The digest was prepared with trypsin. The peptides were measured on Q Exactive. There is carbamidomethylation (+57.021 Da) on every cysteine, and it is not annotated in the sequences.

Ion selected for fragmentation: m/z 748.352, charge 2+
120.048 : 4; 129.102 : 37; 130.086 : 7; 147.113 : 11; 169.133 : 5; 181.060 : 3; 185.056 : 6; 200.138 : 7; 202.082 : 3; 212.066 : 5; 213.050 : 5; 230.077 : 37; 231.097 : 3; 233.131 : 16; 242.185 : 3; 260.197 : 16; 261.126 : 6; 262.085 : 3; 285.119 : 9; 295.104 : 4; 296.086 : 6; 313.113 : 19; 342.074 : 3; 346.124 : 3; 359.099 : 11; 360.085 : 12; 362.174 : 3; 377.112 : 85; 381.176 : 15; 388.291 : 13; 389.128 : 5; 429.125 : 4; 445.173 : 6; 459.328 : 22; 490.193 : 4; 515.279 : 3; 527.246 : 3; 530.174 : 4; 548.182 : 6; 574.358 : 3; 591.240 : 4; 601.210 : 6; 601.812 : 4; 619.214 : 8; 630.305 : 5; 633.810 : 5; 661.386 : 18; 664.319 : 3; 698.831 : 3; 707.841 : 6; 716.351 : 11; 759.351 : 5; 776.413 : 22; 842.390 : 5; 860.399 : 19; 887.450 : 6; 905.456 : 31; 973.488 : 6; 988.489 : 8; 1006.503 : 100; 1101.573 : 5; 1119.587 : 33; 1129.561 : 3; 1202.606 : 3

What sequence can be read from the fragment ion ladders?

The neutral mass is 1494.689 Da for the 2+ precursor at m/z 748.352.

The y series is read from the C-terminus and starts from water plus a proton (19.018):
y1 147.113: +128.095 = K
y2 260.197: +113.084 = L/I
y3 388.291: +128.094 = K
y4 459.328: +71.037 = A
y5 574.358: +115.030 = D
y6 661.386: +87.028 = S
y7 776.413: +115.027 = D
y8 905.456: +129.043 = E
y9 1006.503: +101.047 = T
y10 1119.587: +113.084 = L/I
The gap from the last y ion to the whole peptide (MH+) is 376.11, which corresponds to a gap of unknown composition

Starting from a proton (1.007), the b series reads from the N-terminus:
b2 230.077: +229.070 = a gap that fits D + N (order open)
b3 377.112: +147.035 = M(+15.99)
b4 490.193: +113.081 = L/I
b5 591.240: +101.047 = T

From these steps alone: [229.070 Da]M(+15.99)LTEDSDAKLK. L is written for L/I.

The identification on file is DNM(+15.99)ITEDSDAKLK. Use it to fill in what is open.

DN weighs 229.070, for the gap of 229.070.
The peptide's calculated mass is 1494.687 Da.

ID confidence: confident, 99%
Ion assignments: 147.113 (y_1), 260.197 (y_2), 388.291 (y_3), 459.328 (y_4), 574.358 (y_5), 661.386 (y_6), 776.413 (y_7), 905.456 (y_8), 1006.503 (y_9), 1119.587 (y_10), 633.810 (y_11++), 230.077 (b_2), 377.112 (b_3), 490.193 (b_4), 591.240 (b_5), 129.102 (y_1-H2O), 130.086 (y_1-NH3), 242.185 (y_2-H2O), 887.450 (y_8-H2O), 988.489 (y_9-H2O), 1101.573 (y_10-H2O), 601.812 (y_11-CH4SO++), 212.066 (b_2-H2O), 213.050 (b_2-NH3), 313.113 (b_3-CH4SO), 359.099 (b_3-H2O), 360.085 (b_3-NH3), 527.246 (b_5-CH4SO), 202.082 (a_2), 716.351 (precursor-CH4SO++), 200.138 (int AK), 231.097 (int TE), 233.131 (int M(+15.99)I-CO), 261.126 (int M(+15.99)I), 262.085 (int NM(+15.99)), 346.124 (int TED), 362.174 (int M(+15.99)IT), 389.128 (int DSDA)